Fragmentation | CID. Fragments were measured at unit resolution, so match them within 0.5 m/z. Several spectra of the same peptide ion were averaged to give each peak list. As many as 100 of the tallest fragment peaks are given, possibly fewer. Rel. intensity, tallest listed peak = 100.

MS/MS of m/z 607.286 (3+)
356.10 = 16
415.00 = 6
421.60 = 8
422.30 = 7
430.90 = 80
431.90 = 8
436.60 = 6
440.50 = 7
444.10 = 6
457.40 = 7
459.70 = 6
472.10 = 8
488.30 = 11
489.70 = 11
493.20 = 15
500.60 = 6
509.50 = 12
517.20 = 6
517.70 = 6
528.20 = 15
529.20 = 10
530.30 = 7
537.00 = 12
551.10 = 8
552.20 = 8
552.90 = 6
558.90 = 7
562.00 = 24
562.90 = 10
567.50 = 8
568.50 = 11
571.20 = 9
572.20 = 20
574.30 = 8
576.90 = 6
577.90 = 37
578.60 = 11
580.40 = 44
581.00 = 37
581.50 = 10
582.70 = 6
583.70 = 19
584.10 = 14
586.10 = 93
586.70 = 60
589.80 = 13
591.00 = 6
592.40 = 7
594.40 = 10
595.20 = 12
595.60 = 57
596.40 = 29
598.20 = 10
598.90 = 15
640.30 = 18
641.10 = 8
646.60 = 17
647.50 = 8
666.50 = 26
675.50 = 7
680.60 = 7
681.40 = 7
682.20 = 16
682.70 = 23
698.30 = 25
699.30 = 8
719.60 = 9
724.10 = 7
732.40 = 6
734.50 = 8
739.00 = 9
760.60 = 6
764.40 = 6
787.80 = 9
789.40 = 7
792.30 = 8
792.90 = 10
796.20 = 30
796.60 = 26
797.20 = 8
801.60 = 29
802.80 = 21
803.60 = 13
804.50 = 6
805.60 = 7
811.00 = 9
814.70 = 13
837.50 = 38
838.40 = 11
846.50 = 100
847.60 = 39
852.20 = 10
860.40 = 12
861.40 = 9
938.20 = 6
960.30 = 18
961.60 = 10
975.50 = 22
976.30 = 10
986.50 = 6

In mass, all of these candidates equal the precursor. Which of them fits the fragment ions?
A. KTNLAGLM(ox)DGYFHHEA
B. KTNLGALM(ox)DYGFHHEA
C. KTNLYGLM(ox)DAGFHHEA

A

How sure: 99%
Ion assignments: y3 at 356.10, y7(2+) at 430.90, y8(2+) at 488.30, y4 at 493.20, b10(2+) at 509.50, b5 at 528.20, y9(2+) at 562.00, b15(3+) at 577.90, y5 at 640.30, y12(2+) at 682.20, b7 at 698.30, b7 M+1 at 699.30, y13(2+) at 739.00, y14(2+) at 796.20, b14(2+) at 801.60, y15(2+) at 846.50, y7 at 860.40, b9 at 960.30, y8 at 975.50